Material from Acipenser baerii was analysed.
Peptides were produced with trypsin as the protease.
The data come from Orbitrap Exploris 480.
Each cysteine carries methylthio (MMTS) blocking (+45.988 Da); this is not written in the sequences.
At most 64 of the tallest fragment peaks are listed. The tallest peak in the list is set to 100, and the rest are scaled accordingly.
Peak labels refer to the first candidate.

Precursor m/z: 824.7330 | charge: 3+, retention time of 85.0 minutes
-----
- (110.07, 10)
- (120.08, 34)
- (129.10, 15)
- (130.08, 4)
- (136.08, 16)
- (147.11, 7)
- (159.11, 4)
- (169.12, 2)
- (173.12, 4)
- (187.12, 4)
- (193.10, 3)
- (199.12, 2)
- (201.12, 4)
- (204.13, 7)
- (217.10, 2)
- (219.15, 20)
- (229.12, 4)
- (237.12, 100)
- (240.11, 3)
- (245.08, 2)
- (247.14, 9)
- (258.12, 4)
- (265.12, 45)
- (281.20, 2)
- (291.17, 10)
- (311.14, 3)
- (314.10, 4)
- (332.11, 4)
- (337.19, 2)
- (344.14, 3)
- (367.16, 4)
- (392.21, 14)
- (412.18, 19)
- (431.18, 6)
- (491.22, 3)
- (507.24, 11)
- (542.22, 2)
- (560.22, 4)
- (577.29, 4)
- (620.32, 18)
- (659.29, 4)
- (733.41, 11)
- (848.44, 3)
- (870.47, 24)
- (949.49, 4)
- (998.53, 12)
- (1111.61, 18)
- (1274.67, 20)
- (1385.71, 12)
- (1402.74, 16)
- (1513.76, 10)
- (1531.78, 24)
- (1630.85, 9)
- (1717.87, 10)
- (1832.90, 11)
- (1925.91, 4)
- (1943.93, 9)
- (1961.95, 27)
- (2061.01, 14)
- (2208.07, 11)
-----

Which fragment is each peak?
147.11 [y1 +K] | 204.13 [y2 +G] | 291.17 [y3 +S] | 392.21 [y4 +T] | 507.24 [y5 +D] | 620.32 [y6 +L] | 733.41 [y7 +I] | 870.47 [y8 +H] | 998.53 [y9 +Q] | 1111.61 [y10 +L] | 1274.67 [y11 +Y] | 1402.74 [y12 +Q] | 1531.78 [y13 +E] | 1630.85 [y14 +V] | 1717.87 [y15 +S] | 1832.90 [y16 +D] | 1961.95 [y17 +E] | 2061.01 [y18 +V] | 2208.07 [y19 +F] | 265.12 [b2 +TY] | 412.18 [b3 +F] | 1385.71 [y12-NH3] | 1513.76 [y13-H2O] | 1943.93 [y17-H2O] | 237.12 [a2] | 229.12 [int(VE)] | 245.08 [int(ED)] | 311.14 [int(YF)] | 314.10 [int(EDS-H2O)] | 332.11 [int(EDS)] | 344.14 [int(VED)] | 431.18 [int(VEDS)] | 491.22 [int(FVED)] | 110.07 [H immonium] | 120.08 [F immonium] | 136.08 [Y immonium]

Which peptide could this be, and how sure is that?
TYFVEDSVEQYLQHILDTSGK
Certainty: 0.99

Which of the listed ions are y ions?
y1, y2, y3, y4, y5, y6, y7, y8, y9, y10, y11, y12, y13, y14, y15, y16, y17, y18 and y19.

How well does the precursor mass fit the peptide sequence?
Compared with the calculated m/z (824.7358), the error amounts to -3.4 ppm.

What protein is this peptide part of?
Protein odr-4 homolog (EOD39_12234, A0A662YR49, Acipenser ruthenus), residues 4 to 24.

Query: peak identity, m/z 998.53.
You are looking at y9 at m/z 998.53, which corresponds to the last 9 residues (QHILDTSGK), charge 1+.